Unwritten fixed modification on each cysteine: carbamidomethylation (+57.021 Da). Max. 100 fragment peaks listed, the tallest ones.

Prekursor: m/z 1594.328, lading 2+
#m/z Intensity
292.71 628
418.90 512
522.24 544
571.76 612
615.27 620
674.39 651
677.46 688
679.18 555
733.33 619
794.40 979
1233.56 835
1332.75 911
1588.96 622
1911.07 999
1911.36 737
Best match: NKDQEVNFQEYVTFLGALALIYNEALKG (60%)
Labelled peaks: b5 = 615.27, y7 = 794.40, y13 = 1332.75

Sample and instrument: The sample analysed here came from Homo sapiens. Conditions of this sample: strain: MDA-MB-231; material: conditioned medium (secretome); health: breast cancer; time: 48 h conditioning. Digestion protease: trypsin. These spectra were measured on Q Exactive HF.